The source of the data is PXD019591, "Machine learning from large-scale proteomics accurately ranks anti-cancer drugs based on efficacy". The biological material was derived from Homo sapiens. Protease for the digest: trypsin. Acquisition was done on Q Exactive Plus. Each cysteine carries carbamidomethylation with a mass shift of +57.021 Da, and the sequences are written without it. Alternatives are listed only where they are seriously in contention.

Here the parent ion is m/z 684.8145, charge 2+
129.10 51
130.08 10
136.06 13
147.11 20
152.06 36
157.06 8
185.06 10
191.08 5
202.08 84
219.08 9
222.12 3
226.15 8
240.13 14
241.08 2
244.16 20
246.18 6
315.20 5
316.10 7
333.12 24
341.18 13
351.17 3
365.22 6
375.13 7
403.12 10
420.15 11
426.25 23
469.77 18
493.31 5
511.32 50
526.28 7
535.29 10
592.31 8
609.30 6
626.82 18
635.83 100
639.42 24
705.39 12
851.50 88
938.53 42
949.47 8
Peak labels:
| m/z | ion |
|---|---|
| 147.11 | y1 +K |
| 246.18 | y2 +V |
| 609.30 | y5 +PVS[Phospho] |
| 949.47 | y8 +PDK |
| 202.08 | b2 +SN |
| 333.12 | b3 +M |
| 420.15 | b4 +S |
| 129.10 | y1-H2O |
| 130.08 | y1-NH3 |
| 315.20 | y3-H3PO4 |
| 511.32 | y5-H3PO4 |
| 639.42 | y6-H3PO4 |
| 851.50 | y8-H3PO4 |
| 426.25 | y8-H3PO4^2 |
| 938.53 | y9-H3PO4 |
| 469.77 | y9-H3PO4^2 |
| 535.29 | y10-H3PO4^2 |
| 592.31 | y11-H3PO4^2 |
| 185.06 | b2-NH3 |
| 316.10 | b3-NH3 |
| 403.12 | b4-NH3 |
| 635.83 | prec-H3PO4^2 |
| 191.08 | internal-MS-CO |
| 219.08 | internal-MS |
| 226.15 | internal-KP |
| 341.18 | internal-PDK |
Candidate peptides: {"SNMSPDKPVS[Phospho]VK": 0.99}
PTMs: phosphorylation on S10; Calculated monoisotopic mass: 1367.6156 Da; Share of listed intensity explained: 81%; Bonds covered: 6 of 11; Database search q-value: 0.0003; Order taken from the database: S1-N2, P5-K7, P8-S10